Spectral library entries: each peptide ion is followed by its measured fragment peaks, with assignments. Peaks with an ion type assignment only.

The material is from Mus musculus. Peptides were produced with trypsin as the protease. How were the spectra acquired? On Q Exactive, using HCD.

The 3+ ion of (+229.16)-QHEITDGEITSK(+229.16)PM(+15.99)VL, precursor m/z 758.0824
- 230.171 | 1.000 tag ion
- 245.096 | 0.776 internal-PM(+15.99)
- 312.669 | 0.524 b3(2+)
- 624.331 | 0.445 b3
- 495.289 | 0.331 b2
- 358.229 | 0.268 b1
- 344.164 | 0.249 internal-PM(+15.99)V
- 505.760 | 0.236 b7(2+)
- 475.260 | 0.199 y4
- 477.249 | 0.182 b6(2+)
- 248.148 | 0.175 b2(2+)
- 369.211 | 0.173 b4(2+)
- 737.416 | 0.165 b4
- 110.072 | 0.147 immonium H
- 570.281 | 0.132 b8(2+)
- 410.730 | 0.127 b5-H2O(2+)
- 445.299 | 0.118 internal-SK(+229.16)
- 102.056 | 0.113 immonium E
- 953.490 | 0.109 b6
- 467.294 | 0.108 a2
- 411.261 | 0.100 y4-CH4SO
- 468.243 | 0.091 b6-H2O(2+)
- 546.345 | 0.090 internal-TSK(+229.16)
- 330.234 | 0.071 a1
- 956.599 | 0.071 y7-CH4SO
- 187.072 | 0.066 internal-GE
- 274.104 | 0.066 internal-TDG
- 419.735 | 0.064 b5(2+)
- 596.337 | 0.064 a3
- 219.117 | 0.062 internal-M(+15.99)V-CO
- 197.129 | 0.058 internal-IT-H2O
- 215.139 | 0.057 internal-IT
- 528.334 | 0.055 internal-TSK(+229.16)-H2O
- 1139.556 | 0.053 b8
- 427.287 | 0.053 internal-SK(+229.16)-H2O
- 217.083 | 0.053 internal-TD
- 496.755 | 0.052 b7-H2O(2+)
- 659.431 | 0.046 internal-ITSK(+229.16)
- 838.466 | 0.045 b5
- 855.557 | 0.042 y6-CH4SO
- 378.206 | 0.041 y3
- 217.101 | 0.039 internal-PM(+15.99)-CO
- 247.112 | 0.039 internal-M(+15.99)V
- 302.099 | 0.038 internal-DGE
- 1020.593 | 0.037 y7
Assignment confidence: strong

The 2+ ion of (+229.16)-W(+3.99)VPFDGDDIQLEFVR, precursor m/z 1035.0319
- 420.245 | 1.000 b1
- 519.314 | 0.243 b2
- 491.318 | 0.179 a2
- 230.170 | 0.152 tag ion
- 904.526 | 0.116 y7
- 175.119 | 0.105 y1
- 1551.754 | 0.080 y13 13C
- 1192.605 | 0.074 y10 13C
- 1019.553 | 0.069 y8
- 1191.602 | 0.060 y10
- 1550.750 | 0.055 y13
- 120.081 | 0.045 immonium F
- 878.462 | 0.045 b5
- 647.231 | 0.032 internal-PFDGDD
- 217.134 | 0.025 internal-PF-CO
- 242.150 | 0.024 internal-IQ
- 158.093 | 0.021 y1-NH3
- 1165.533 | 0.021 b8
- 257.161 | 0.019 y2-NH3
- 532.205 | 0.018 internal-PFDGD
- 360.156 | 0.018 internal-PFD
- 763.436 | 0.016 b4
- 663.384 | 0.015 y5
- 550.298 | 0.015 y4
- 243.134 | 0.014 internal-LE
- 404.229 | 0.014 y3-NH3
- 1307.629 | 0.013 y11 13C
- 225.124 | 0.012 internal-LE-H2O
- 245.129 | 0.012 internal-PF
- 288.082 | 0.011 internal-DGD
- 112.087 | 0.011 immonium R-NH3
- 1306.625 | 0.010 y11
- 274.188 | 0.010 y2
Assignment confidence: strong

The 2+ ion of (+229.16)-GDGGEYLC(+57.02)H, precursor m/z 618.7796
- 156.077 | 1.000 y1
- 110.072 | 0.857 immonium H
- 645.305 | 0.779 b5
- 808.368 | 0.444 b6
- 230.170 | 0.359 tag ion
- 136.076 | 0.323 immonium Y
- 298.097 | 0.229 y2-H2O
- 402.219 | 0.216 b2
- 780.373 | 0.212 a6
- 316.107 | 0.166 y2
- 516.262 | 0.134 b4
- 133.043 | 0.128 immonium C(cam)
- 921.453 | 0.098 b7
- 893.456 | 0.092 a7
- 102.055 | 0.043 immonium E
- 459.241 | 0.039 b3
Assignment confidence: very strong